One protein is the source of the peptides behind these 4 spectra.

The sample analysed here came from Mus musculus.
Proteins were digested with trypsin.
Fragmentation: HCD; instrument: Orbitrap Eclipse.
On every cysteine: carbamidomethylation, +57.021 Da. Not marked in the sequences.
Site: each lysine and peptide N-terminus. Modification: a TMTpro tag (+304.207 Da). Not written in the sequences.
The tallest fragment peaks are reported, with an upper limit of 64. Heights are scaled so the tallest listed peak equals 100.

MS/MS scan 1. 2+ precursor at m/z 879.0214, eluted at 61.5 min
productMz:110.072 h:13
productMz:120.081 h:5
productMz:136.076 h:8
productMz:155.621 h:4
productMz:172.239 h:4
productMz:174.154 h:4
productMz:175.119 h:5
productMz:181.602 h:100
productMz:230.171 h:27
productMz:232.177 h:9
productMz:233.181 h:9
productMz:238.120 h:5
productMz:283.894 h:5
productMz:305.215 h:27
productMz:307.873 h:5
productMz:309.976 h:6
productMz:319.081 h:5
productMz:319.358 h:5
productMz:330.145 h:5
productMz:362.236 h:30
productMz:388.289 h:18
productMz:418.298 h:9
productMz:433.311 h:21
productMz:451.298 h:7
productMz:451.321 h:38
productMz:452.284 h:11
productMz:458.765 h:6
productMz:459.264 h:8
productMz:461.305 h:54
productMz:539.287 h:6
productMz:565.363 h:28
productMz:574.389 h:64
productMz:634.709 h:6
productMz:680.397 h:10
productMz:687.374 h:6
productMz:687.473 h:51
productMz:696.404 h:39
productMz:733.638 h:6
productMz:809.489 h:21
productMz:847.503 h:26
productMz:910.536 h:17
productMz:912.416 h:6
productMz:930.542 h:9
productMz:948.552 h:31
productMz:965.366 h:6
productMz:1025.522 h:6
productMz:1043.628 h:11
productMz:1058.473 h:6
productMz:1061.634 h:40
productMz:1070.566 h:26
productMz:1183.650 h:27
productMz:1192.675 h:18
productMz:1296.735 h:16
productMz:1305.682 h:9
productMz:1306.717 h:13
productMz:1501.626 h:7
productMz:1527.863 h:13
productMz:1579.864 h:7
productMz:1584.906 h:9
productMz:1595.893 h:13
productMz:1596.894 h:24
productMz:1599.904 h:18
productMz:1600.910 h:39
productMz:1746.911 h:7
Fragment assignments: [(305.215, "intact tag"), (362.236, "b1"), (433.311, "a2"), (451.321, "y1"), (461.305, "b2"), (565.363, "y2"), (574.389, "b3"), (687.473, "b4"), (696.404, "y3"), (809.489, "y4"), (847.503, "b5"), (910.536, "y5"), (930.542, "b6-H2O"), (948.552, "b6"), (1043.628, "b7-H2O"), (1061.634, "b7"), (1070.566, "y6"), (1183.650, "y7"), (1192.675, "b8"), (1296.735, "y8"), (1306.717, "b9")]
Shortlist: {"GVILCTLMNK": 0.99}

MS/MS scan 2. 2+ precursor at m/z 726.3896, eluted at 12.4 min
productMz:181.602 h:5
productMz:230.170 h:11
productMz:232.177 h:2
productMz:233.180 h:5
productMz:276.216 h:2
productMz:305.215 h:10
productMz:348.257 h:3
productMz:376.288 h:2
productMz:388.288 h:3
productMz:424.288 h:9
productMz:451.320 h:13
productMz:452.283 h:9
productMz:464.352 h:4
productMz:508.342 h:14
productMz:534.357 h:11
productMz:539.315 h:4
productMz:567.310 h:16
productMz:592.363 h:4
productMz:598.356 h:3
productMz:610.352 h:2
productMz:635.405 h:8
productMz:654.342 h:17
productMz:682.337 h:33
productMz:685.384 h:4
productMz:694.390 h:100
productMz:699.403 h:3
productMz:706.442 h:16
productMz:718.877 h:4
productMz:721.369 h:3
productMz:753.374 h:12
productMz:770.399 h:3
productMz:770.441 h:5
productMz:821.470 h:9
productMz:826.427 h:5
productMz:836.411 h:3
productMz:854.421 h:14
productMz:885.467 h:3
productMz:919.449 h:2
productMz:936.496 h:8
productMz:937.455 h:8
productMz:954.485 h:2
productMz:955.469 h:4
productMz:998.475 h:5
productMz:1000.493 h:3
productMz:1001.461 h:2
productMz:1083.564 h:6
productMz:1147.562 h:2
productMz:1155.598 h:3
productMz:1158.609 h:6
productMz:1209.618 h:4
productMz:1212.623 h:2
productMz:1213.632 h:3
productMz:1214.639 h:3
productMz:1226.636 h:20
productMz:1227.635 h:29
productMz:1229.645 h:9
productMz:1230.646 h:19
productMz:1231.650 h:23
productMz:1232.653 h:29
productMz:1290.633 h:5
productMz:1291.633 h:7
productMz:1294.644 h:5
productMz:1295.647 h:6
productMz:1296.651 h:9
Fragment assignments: [(305.215, "intact tag"), (424.288, "a1"), (451.320, "y1"), (452.283, "b1"), (534.357, "y2-CH4SO"), (539.315, "a2"), (567.310, "b2"), (598.356, "y2"), (635.405, "y3-CH4SO"), (654.342, "a3"), (682.337, "b3"), (694.390, "p-CH4SO++"), (699.403, "y3"), (706.442, "y4-CH4SO"), (753.374, "b4"), (770.441, "y4"), (821.470, "y5-CH4SO"), (826.427, "a5"), (836.411, "b5-H2O"), (854.421, "b5"), (885.467, "y5"), (936.496, "y6-CH4SO"), (937.455, "b6-CH4SO"), (1000.493, "y6"), (1001.461, "b6")]
Shortlist: {"FDDATM[+15.9949]K": 0.99}

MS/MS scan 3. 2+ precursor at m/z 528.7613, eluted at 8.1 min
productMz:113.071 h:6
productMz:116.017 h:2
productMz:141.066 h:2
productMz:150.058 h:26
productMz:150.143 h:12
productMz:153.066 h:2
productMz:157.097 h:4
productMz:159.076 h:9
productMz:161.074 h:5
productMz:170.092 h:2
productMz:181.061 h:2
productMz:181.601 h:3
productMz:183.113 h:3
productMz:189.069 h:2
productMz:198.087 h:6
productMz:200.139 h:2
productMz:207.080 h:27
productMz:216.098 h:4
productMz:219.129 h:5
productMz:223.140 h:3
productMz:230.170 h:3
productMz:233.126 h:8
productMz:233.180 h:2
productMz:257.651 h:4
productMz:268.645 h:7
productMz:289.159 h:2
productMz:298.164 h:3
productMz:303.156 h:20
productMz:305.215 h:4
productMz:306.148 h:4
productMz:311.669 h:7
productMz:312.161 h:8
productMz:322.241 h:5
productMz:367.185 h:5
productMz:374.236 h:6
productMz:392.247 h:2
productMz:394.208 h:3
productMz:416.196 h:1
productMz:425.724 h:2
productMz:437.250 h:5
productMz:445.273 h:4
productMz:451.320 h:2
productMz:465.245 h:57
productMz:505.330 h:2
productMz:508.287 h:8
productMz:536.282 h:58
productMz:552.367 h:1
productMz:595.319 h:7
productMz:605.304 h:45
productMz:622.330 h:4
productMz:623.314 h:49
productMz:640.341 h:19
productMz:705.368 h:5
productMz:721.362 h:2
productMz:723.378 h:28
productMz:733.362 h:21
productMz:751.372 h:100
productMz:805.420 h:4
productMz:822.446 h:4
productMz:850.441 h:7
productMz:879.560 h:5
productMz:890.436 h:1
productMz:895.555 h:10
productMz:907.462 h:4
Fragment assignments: [(141.066, "int(AS-H2O)"), (150.058, "y1"), (157.097, "int(VG)"), (159.076, "int(AS)"), (189.069, "y2-H2O"), (198.087, "int(SQ-H2O)"), (207.080, "y2"), (216.098, "int(SQ)"), (305.215, "intact tag"), (306.148, "y3"), (416.196, "y4-H2O"), (437.250, "a1"), (465.245, "b1"), (508.287, "a2"), (536.282, "b2"), (595.319, "a3"), (605.304, "b3-H2O"), (623.314, "b3"), (723.378, "a4"), (733.362, "b4-H2O"), (751.372, "b4"), (822.446, "a5"), (850.441, "b5"), (890.436, "b6-NH3"), (907.462, "b6")]
Shortlist: {"CASQVGM": 0.99}

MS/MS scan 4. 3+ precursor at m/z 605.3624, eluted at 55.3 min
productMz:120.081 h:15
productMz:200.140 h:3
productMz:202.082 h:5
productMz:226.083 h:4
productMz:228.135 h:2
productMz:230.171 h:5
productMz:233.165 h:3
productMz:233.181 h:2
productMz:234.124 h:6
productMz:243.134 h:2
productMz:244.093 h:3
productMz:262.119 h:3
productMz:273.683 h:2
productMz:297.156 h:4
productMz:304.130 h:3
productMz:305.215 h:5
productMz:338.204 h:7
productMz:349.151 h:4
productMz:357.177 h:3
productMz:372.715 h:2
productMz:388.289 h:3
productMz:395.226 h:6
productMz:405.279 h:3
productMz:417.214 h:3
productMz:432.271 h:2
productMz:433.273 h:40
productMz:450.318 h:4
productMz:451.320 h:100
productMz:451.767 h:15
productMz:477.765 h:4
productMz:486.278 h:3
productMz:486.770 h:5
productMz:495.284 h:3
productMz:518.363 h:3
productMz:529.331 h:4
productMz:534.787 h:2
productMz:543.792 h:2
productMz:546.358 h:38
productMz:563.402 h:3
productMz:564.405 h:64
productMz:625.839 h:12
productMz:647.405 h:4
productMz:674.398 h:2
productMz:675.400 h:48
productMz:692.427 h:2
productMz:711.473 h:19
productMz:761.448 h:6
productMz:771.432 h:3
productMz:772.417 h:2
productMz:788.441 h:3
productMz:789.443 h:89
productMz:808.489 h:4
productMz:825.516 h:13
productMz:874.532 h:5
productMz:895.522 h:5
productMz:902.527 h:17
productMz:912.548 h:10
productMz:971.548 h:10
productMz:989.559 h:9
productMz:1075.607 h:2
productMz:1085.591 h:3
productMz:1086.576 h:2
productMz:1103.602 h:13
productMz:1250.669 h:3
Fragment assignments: [(120.081, "imm(F)"), (200.140, "int(NL-CO)"), (202.082, "int(SN)"), (226.083, "int(EN-H2O)"), (228.135, "int(NL)"), (234.124, "int(NF-CO)"), (243.134, "int(LE)"), (244.093, "int(EN)"), (262.119, "int(NF)"), (305.215, "intact tag"), (349.151, "int(SNF)"), (357.177, "int(LEN)"), (405.279, "a1"), (433.273, "b1"), (451.320, "y1"), (518.363, "a2"), (529.331, "b2-NH3"), (546.358, "b2"), (564.405, "y2"), (647.405, "a3"), (675.400, "b3"), (711.473, "y3"), (761.448, "a4"), (771.432, "b4-H2O"), (772.417, "b4-NH3"), (789.443, "b4"), (808.489, "y4-NH3"), (825.516, "y4"), (874.532, "a5"), (895.522, "y5-NH3"), (902.527, "b5"), (912.548, "y5"), (971.548, "b6-H2O"), (989.559, "b6"), (1075.607, "a7"), (1085.591, "b7-H2O"), (1086.576, "b7-NH3"), (1103.602, "b7"), (1250.669, "b8")]
Shortlist: {"QLENLSNFIK": 0.99}

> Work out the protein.
Calponin-2 (Cnn2, Q08093).

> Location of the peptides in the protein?
GVILCTLMNK (57-66), QLENLSNFIK (84-93), FDDATMK (154-160), CASQVGM (215-221).

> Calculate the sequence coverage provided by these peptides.
The sequence coverage is 34 of 305 residues, equal to 11%.